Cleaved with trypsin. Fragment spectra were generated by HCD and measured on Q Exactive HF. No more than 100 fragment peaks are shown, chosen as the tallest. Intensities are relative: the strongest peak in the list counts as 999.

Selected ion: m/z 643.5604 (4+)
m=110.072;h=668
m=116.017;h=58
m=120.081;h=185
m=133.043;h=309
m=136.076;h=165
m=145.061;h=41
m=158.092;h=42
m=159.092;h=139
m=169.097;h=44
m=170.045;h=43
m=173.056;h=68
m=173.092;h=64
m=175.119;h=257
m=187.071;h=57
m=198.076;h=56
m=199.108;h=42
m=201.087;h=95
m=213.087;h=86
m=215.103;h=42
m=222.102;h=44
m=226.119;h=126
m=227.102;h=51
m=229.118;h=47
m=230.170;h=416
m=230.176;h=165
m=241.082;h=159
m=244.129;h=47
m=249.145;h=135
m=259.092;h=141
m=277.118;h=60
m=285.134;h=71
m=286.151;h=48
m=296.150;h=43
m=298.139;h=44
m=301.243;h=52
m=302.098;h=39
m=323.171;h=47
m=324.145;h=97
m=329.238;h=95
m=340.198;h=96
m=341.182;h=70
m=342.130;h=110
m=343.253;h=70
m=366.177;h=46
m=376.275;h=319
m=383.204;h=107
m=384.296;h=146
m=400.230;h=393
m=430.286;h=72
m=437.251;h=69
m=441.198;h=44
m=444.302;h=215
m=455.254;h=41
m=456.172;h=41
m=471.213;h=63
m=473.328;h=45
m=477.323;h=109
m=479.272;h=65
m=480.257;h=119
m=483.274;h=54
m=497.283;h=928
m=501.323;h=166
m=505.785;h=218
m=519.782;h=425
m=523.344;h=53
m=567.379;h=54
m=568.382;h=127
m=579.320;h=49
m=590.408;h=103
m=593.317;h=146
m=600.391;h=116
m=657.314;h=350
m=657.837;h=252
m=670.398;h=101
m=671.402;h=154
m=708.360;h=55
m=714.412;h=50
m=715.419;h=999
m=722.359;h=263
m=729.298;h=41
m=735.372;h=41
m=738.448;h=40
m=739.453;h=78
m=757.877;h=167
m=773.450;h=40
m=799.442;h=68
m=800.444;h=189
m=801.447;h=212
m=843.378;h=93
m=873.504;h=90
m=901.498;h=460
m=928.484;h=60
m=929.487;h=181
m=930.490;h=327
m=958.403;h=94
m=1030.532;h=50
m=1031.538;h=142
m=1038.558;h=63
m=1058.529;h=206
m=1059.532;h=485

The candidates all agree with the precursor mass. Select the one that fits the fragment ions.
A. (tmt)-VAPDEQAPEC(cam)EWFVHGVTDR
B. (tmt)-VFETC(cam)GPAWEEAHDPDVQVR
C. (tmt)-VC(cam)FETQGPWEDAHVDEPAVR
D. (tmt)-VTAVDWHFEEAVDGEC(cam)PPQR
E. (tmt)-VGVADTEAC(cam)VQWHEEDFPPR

(tmt)-VTAVDWHFEEAVDGEC(cam)PPQR, listed as D.

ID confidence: firm, 99%
Fragment matches: 110.072 is H immonium, 120.081 is F immonium, 133.043 is C(cam) immonium, 145.061 is int DG-CO, 158.092 is y1-NH3, 159.092 is W immonium, 173.056 is int DG, 173.092 is int TA, 175.119 is y1, 187.071 is int GE, 201.087 is int EA, 215.103 is int VD, 226.119 is int PQ, 230.170 is intact tag, 241.082 is int EE-H2O, 249.145 is y4^2, 259.092 is int EE, 277.118 is int FE, 285.134 is int HF, 286.151 is y2-NH3, 296.150 is int WH-CO, 301.243 is a1, 302.098 is int DGE, 323.171 is int PPQ, 324.145 is int WH, 329.238 is b1, 383.204 is y3-NH3, 400.230 is y3, 430.286 is b2, 471.213 is int WHF, 473.328 is a3, 479.272 is y4-H2O, 480.257 is y4-NH3, 497.283 is y4, 501.323 is b3, 519.782 is b7^2, 593.317 is b8^2, 600.391 is b4, 657.314 is y5, 657.837 is b9^2, 715.419 is b5, 722.359 is b10^2, 757.877 is b11^2, 843.378 is y7, 873.504 is a6, 901.498 is b6, 958.403 is y8, 1038.558 is b7